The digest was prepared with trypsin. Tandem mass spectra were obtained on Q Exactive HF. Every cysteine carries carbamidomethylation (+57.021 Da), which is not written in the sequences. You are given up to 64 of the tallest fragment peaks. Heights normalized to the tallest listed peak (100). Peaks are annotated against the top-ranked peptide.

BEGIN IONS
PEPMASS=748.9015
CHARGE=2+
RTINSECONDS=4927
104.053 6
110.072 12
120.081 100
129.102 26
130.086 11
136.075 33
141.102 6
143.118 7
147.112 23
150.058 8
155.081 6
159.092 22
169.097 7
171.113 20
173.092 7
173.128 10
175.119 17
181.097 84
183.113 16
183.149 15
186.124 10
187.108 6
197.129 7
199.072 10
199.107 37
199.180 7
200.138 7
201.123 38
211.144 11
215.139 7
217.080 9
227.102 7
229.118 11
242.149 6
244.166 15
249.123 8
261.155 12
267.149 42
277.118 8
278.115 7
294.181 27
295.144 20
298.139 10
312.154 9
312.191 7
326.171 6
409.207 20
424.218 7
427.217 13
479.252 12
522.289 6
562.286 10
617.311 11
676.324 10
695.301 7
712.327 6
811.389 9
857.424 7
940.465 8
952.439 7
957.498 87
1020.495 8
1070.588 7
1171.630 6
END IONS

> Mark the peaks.
147.112 [y1 +K], 562.286 [y5], 676.324 [y6 +N], 957.498 [y9 +PIA], 479.252 [y9²⁺], 1070.588 [y10 +L], 1171.630 [y11 +T], 229.118 [b2 +DL], 326.171 [b3 +P], 427.217 [b4 +T], 129.102 [y1-H2O], 130.086 [y1-NH3], 940.465 [y9-NH3], 409.207 [b4-H2O], 522.289 [b5-H2O], 201.123 [a2], 294.181 [LPT-H2O internal], 312.191 [LPT internal]

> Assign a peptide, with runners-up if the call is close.
DLPTLPIANSDNVK (confident, 99%)

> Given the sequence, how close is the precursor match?
+0.1 ppm, based on a calculated m/z of 748.9014.